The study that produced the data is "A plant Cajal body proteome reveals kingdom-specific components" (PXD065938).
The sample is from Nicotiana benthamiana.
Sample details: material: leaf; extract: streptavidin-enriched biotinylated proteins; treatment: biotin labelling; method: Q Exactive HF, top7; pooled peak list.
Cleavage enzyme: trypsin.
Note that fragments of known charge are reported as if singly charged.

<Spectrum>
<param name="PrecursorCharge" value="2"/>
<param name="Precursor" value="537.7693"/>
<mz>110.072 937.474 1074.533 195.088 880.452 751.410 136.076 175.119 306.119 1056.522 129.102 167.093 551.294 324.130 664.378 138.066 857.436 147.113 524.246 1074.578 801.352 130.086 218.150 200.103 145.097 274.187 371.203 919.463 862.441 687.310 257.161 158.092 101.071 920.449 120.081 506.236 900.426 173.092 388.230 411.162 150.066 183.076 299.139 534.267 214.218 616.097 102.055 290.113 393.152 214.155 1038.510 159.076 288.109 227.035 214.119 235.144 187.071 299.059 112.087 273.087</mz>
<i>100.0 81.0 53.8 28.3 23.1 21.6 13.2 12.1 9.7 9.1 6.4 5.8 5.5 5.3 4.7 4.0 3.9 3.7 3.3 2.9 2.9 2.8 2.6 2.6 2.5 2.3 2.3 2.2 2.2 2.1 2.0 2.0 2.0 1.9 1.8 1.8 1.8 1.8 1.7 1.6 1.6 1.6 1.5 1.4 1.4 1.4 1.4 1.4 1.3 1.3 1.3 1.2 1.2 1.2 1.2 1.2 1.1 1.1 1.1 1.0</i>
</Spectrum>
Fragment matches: 175.119 [y1 +R]; 274.187 [y2 +V]; 388.230 [y3 +N]; 551.294 [y4 +Y]; 664.378 [y5 +L]; 751.410 [y6 +S]; 880.452 [y7 +E]; 937.474 [y8 +G]; 195.088 [b2 +HG]; 324.130 [b3 +E]; 411.162 [b4 +S]; 524.246 [b5 +L]; 687.310 [b6 +Y]; 801.352 [b7 +N]; 900.426 [b8 +V]; 158.092 [y1-NH3]; 257.161 [y2-NH3]; 371.203 [y3-NH3]; 534.267 [y4-NH3]; 862.441 [y7-H2O]; 919.463 [y8-H2O]; 920.449 [y8-NH3]; 306.119 [b3-H2O]; 393.152 [b4-H2O]; 506.236 [b5-H2O]; 167.093 [a2]; 1074.533 [p]; 159.076 [int GE-CO]; 187.071 [int GE]; 214.119 [int NV]; 102.055 [Imm-E]; 110.072 [Imm-H]; 112.087 [Imm-R-NH3]; 136.076 [Imm-Y]
Assignment: HGESLYNVR (99%)
PTMs: none
Precursor mass error: -1.3 ppm
Matched intensity: 86%
Precursor neutral mass: 1073.524 Da
Order taken from the database: none